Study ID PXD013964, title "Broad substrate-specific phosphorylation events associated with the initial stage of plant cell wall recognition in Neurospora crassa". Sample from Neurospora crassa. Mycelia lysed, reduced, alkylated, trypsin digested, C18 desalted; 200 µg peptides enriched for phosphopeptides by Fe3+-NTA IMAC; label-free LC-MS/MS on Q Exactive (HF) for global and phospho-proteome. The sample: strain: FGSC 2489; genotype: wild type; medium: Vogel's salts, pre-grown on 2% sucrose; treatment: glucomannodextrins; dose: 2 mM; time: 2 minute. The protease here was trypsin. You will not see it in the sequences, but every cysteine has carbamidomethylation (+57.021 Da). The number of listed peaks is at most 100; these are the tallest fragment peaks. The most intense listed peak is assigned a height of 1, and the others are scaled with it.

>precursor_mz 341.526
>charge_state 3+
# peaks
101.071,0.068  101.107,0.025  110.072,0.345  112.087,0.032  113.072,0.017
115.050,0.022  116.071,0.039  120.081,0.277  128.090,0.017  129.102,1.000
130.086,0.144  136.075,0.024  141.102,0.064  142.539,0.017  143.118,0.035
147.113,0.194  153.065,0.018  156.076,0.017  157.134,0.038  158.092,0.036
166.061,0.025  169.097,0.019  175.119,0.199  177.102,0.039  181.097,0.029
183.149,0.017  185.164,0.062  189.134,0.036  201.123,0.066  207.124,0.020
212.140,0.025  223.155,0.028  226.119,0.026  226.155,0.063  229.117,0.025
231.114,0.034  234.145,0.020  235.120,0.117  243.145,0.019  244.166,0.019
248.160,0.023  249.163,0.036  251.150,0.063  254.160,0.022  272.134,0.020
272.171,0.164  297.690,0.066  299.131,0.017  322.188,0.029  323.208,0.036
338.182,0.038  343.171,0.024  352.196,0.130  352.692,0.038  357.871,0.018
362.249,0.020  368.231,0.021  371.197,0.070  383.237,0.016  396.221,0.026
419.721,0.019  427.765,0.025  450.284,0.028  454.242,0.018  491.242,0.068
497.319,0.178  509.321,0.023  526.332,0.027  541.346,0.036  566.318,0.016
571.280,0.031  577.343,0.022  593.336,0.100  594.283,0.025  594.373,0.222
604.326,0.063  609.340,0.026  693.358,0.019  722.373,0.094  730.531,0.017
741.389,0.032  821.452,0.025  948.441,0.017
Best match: IAPHIDQTK
Match confidence: confident, 99%
Chemical formula: C45H75N13O14 | Calculated mass: 1021.5556 Da | Matched intensity: 40% | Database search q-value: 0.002 | Protein's organism: Neurospora crassa | Residues the ladder does not order: I1-A2, D6-Q7
Assigned peaks: 129.102 [y1-H2O], 110.072 [imm H], 147.113 [y1], 130.086 [y1-NH3], 371.197 [y6(2+)], 101.071 [imm Q], 491.242 [y4], 604.326 [y5], 116.071 [y2-NH3(2+)], 157.134 [a2], 741.389 [y6], 101.107 [imm K], 248.160 [y2], 419.721 [y7(2+)]